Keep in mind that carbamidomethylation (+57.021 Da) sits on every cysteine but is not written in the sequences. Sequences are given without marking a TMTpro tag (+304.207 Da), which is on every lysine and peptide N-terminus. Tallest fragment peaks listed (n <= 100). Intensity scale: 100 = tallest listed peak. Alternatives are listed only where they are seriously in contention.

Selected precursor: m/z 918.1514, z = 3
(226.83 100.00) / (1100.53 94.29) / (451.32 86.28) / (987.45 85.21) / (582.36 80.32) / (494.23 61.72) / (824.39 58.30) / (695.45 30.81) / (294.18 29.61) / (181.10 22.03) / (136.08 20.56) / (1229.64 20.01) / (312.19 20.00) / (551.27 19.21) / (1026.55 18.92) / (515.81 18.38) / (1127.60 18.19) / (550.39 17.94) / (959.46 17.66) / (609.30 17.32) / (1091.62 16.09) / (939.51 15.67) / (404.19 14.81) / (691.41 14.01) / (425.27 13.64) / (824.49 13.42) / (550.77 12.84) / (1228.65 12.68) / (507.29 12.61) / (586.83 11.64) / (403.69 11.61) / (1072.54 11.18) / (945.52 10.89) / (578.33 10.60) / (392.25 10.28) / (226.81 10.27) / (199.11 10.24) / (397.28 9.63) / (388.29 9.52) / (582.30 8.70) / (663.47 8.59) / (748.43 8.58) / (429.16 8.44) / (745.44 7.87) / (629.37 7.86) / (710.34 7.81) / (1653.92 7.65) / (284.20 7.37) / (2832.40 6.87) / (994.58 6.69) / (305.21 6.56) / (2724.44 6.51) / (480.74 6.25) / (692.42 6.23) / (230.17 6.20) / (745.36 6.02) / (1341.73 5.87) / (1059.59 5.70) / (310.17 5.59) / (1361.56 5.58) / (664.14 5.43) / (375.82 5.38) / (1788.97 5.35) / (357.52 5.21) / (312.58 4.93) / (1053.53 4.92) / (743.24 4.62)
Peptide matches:
- SGCTNYLPTLITTSDELMK (prob. 0.99)
Modified residues: only the fixed ones | Bond coverage: 15 of 18 | Measured neutral mass: 2751.432 Da | Residues the ladder does not order: G2-C3, P8-L10
Fragment annotation: 1100.53 (b7), 451.32 (y1), 987.45 (b6), 582.36 (y2), 824.39 (b5), 695.45 (y3), 294.18 (int(LPT-18)), 181.10 (int(PT-18)), 136.08 (immonium Y), 312.19 (int(LPT)), 1026.55 (y6), 1127.60 (y7), 959.46 (a6), 609.30 (b3), 939.51 (y5), 425.27 (int(LPTL)), 824.49 (y4), 1228.65 (y8), 1072.54 (a7), 392.25 (b1), 199.11 (int(PT)), 710.34 (b4), 305.21 (whole tag), 1341.73 (y9)

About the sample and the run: Proteolytic enzyme: trypsin. The peptides were measured on Orbitrap Fusion Lumos.